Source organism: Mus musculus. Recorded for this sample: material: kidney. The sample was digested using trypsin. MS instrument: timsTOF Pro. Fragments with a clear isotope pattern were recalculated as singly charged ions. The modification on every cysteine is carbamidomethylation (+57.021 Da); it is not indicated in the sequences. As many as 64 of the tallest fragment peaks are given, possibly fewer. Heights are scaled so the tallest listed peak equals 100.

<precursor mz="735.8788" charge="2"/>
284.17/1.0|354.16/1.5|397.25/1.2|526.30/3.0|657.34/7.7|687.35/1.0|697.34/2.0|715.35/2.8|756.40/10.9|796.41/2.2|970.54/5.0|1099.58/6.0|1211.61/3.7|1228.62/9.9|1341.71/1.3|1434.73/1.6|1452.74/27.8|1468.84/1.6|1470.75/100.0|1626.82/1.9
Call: ELEEK(hib)VMELHK, strong, 90%
PTMs: hydroxyisobutyrylation on K5
Calculated mass: 1469.7436 Da
Mass error: -0.4 ppm
Bonds covered: 9 of 10
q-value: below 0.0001
Protein's organism: Mus musculus
Neutral mass: 1469.743 Da
Residues the ladder does not order: H10-K11
Assigned peaks: 284.17 y2, 354.16 b3-18, 397.25 y3, 526.30 y4, 657.34 y5, 687.35 a5, 697.34 b5-18, 715.35 b5, 756.40 y6, 796.41 b6-18, 970.54 y7, 1099.58 y8, 1228.62 y9, 1341.71 y10, 1470.75 p